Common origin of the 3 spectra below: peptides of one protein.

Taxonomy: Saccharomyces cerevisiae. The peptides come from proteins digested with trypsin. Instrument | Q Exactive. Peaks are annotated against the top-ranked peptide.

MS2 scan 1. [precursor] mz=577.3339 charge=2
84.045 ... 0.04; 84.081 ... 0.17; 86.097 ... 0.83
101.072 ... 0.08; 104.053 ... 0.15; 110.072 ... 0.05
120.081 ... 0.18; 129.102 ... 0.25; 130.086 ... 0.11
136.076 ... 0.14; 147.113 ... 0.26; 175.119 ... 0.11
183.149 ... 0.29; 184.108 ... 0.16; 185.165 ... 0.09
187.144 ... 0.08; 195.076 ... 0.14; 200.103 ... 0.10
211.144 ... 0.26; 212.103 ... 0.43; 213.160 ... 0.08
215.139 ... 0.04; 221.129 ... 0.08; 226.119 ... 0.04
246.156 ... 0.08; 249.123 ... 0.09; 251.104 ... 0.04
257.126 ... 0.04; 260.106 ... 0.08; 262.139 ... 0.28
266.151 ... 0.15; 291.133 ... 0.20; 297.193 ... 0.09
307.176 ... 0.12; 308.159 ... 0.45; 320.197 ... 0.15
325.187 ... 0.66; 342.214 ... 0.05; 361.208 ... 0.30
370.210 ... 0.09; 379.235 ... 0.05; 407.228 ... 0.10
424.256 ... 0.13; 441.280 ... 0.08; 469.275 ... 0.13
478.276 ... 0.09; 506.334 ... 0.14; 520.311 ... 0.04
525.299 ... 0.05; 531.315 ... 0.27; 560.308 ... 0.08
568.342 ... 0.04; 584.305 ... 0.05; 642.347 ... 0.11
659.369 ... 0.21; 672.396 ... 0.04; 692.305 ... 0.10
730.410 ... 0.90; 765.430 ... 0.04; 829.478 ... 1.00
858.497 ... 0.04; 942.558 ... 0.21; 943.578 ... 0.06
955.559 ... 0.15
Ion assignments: 147.113 is y1, 262.139 is y2, 361.208 is y3, 531.315 is y5, 659.369 is y6, 730.410 is y7, 829.478 is y8, 942.558 is y9, 520.311 is y10 2+, 212.103 is b2, 325.187 is b3, 424.256 is b4, 129.102 is y1-H2O, 130.086 is y1-NH3, 642.347 is y6-NH3, 195.076 is b2-NH3, 307.176 is b3-H2O, 308.159 is b3-NH3, 407.228 is b4-NH3, 184.108 is a2, 297.193 is a3, 183.149 is int PL-CO, 185.165 is int LV-CO, 200.103 is int AQ, 211.144 is int PL, 213.160 is int LV, 257.126 is int AQG, 370.210 is int AQGI, 84.045 is Q-NH3 immonium, 84.081 is K-NH3 immonium, 86.097 is L/I immonium, 101.072 is Q immonium
Top hit: NPLVAQGIVDK
How sure: 99%

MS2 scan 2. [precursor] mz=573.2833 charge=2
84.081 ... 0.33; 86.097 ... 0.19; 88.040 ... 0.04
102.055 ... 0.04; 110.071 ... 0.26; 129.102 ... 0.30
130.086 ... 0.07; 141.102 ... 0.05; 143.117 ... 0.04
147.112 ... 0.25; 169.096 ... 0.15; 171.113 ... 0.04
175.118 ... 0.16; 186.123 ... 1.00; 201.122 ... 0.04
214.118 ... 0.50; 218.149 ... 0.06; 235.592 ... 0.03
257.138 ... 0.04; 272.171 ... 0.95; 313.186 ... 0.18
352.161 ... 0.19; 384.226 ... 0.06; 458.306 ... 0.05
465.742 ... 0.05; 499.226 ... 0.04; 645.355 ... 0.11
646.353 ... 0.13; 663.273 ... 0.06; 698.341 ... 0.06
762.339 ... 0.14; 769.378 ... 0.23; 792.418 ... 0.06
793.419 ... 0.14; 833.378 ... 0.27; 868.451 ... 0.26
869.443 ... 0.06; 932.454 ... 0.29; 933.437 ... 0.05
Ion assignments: 175.118 is y1, 272.171 is y2, 663.273 is y5, 762.339 is y6, 833.378 is y7, 932.454 is y8, 214.118 is b2, 313.186 is b3, 384.226 is b4, 698.341 is y6-CH4SO, 769.378 is y7-CH4SO, 868.451 is y8-CH4SO, 186.123 is a2, 143.117 is int VA-CO, 171.113 is int VA, 88.040 is D immonium, 102.055 is E immonium
Top hit: NVVAVEM(+15.99)DPR
How sure: 99%

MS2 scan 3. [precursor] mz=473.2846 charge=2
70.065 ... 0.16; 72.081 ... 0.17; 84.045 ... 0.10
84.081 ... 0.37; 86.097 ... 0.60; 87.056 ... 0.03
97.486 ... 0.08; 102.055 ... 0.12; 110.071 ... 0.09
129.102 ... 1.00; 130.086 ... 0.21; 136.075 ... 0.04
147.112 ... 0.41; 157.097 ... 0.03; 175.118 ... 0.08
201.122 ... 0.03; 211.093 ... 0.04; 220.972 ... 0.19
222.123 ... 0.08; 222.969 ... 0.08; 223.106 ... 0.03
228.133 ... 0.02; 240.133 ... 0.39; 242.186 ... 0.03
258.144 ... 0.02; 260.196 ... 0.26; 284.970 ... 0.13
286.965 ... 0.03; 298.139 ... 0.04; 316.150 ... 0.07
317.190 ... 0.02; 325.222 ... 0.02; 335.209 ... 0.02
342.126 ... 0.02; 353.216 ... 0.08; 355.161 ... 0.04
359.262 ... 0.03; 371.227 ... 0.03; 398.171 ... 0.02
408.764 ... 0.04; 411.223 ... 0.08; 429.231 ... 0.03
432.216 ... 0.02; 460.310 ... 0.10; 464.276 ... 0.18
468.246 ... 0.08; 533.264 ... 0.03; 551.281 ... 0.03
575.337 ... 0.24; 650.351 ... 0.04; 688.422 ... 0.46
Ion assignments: 147.112 is y1, 260.196 is y2, 359.262 is y3, 460.310 is y4, 575.337 is y5, 688.422 is y6, 408.764 is y7 2+, 258.144 is b2, 371.227 is b3, 129.102 is y1-H2O, 130.086 is y1-NH3, 242.186 is y2-H2O, 240.133 is b2-H2O, 353.216 is b3-H2O, 468.246 is b4-H2O, 102.055 is a1, 464.276 is parent-H2O 2+, 201.122 is int TV, 298.139 is int DTV-H2O, 316.150 is int DTV, 429.231 is int IDTV, 72.081 is V immonium, 84.045 is E-H2O immonium, 84.081 is K-NH3 immonium, 86.097 is L/I immonium
Top hit: EKIDTVLK
How sure: 99%

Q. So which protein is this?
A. Dimethyladenosine transferase (DIM1, P41819).

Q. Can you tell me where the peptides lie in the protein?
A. NPLVAQGIVDK (41-51), NVVAVEMDPR (80-89), EKIDTVLK (279-286).

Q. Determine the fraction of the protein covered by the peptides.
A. In residues: 29 of 318, or 9%.